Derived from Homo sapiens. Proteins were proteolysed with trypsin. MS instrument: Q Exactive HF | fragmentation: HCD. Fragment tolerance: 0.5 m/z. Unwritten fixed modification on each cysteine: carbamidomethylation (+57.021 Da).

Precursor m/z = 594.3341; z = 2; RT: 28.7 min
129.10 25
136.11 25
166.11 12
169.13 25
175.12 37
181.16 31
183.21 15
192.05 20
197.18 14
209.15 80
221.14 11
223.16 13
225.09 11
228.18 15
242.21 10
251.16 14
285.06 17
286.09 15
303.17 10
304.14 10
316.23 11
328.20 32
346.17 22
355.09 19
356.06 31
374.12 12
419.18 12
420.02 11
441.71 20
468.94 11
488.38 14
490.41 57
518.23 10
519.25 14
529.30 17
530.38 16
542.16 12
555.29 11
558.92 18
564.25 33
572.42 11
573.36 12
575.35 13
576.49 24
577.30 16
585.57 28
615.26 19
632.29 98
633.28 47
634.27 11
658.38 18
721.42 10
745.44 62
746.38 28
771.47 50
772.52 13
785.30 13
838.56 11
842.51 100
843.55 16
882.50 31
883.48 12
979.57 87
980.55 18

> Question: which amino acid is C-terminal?
Arginine, R.

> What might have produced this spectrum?
AHHALEQLIR [confident, 99%]

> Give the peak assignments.
175.12 y1 | 181.16 a2 | 209.15 b2 | 328.20 b3-H2O | 346.17 b3 | 490.41 y8++ | 529.30 y4 | 558.92 y9++ | 585.57 precursor-H2O++ | 658.38 y5 | 771.47 y6 | 772.52 y6 iso1 | 842.51 y7 | 843.55 y7 iso1 | 882.50 b8-H2O | 979.57 y8 | 980.55 y8 iso1

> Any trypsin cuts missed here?
No site was missed.